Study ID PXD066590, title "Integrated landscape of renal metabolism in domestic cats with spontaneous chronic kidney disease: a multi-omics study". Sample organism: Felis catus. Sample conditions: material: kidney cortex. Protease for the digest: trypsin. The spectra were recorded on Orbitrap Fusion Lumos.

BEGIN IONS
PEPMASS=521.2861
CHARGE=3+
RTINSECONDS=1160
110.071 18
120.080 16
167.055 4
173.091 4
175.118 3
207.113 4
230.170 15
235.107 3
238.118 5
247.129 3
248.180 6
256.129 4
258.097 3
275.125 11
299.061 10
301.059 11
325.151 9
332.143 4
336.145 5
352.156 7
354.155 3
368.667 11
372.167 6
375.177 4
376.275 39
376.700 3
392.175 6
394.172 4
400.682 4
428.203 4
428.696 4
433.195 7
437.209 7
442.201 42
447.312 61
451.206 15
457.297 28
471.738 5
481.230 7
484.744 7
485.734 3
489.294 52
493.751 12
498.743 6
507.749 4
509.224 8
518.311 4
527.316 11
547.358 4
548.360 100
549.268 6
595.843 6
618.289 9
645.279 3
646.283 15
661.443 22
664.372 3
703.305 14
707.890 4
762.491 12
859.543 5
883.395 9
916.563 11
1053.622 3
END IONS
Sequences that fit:
1. FSHHHGPTITAK(tmt) 99%
Mods: a TMT 6/10/11-plex tag on K12 | Chemical formula: C68[13C]4H109N20[15N]O18 | Cleavages seen: 11 of 11 | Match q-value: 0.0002 | Measured neutral mass: 1560.836 Da | Order taken from the database: none
Assigned peaks:
376.275 y_1
447.312 y_2
548.360 y_3
661.443 y_4
762.491 y_5
859.543 y_6
916.563 y_7
1053.622 y_8
527.316 y_8++
595.843 y_9++
664.372 y_10++
707.890 y_11++
235.107 b_2
372.167 b_3
509.224 b_4
646.283 b_5
703.305 b_6
352.156 b_6++
400.682 b_7++
451.206 b_8++
507.749 b_9++
518.311 y_8-H2O++
354.155 b_3-H2O
883.395 b_8-H2O
442.201 b_8-H2O++
498.743 b_9-H2O++
549.268 b_10-H2O++
207.113 a_2
481.230 a_4
618.289 a_5
173.091 int. TA
238.118 int. GPT-H2O
247.129 int. HH-CO
256.129 int. GPT
275.125 int. HH
332.143 int. HHG
110.071 imm H
120.080 imm F
230.170 intact tag